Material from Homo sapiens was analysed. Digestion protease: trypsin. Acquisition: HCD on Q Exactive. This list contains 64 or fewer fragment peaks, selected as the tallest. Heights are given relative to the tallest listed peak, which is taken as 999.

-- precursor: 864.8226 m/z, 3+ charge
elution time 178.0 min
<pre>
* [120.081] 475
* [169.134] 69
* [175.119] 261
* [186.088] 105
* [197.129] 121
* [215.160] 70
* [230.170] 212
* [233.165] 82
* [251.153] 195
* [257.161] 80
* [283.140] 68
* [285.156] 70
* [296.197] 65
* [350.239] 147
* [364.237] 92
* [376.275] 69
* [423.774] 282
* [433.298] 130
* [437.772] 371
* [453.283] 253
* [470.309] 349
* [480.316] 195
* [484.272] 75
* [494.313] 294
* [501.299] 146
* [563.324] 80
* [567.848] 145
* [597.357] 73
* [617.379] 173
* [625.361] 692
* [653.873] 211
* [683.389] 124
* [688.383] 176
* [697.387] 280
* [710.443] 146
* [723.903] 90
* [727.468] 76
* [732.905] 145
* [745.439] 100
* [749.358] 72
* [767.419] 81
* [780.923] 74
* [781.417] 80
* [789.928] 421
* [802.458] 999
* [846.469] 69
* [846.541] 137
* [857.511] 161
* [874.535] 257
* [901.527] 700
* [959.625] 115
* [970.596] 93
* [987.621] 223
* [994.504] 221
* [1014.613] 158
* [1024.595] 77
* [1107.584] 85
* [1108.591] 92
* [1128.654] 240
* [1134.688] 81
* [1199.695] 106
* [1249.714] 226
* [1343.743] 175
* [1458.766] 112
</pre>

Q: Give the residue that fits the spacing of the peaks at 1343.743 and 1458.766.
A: A residue mass of 115.027, that of aspartate (D), matches the observed gap of 115.023.

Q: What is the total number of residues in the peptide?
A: 21 residues long.

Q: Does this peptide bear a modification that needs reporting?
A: Yes. To be listed: a TMT 6/10/11-plex tag on the N-terminus.

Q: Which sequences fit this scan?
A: (+229.16)-RDILFLFDGSANLVGQFPVVR
Probability correct: 99%

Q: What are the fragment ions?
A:
F immonium	120.081
internal-PV-CO	169.134
y1	175.119
internal-AN	186.088
internal-PV	197.129
intact tag	230.170
b2 2+	251.153
y2-NH3	257.161
internal-VGQ	285.156
internal-PVV	296.197
b4 2+	364.237
b5 2+	437.772
y4-NH3	453.283
y4	470.309
b2-NH3	484.272
b6 2+	494.313
b2	501.299
b7 2+	567.848
b3-NH3	597.357
y5	617.379
b8 2+	625.361
b9 2+	653.873
b10-H2O 2+	688.383
b10 2+	697.387
b4-NH3	710.443
b11-H2O 2+	723.903
b4	727.468
b11 2+	732.905
y6	745.439
b12-H2O 2+	780.923
b12-NH3 2+	781.417
b12 2+	789.928
y7	802.458
b13 2+	846.469
a5	846.541
b5-NH3	857.511
b5	874.535
y8	901.527
a6	959.625
b6-NH3	970.596
b6	987.621
y9	1014.613
y10	1128.654
b7	1134.688
y11	1199.695
b8	1249.714
y13	1343.743
y14	1458.766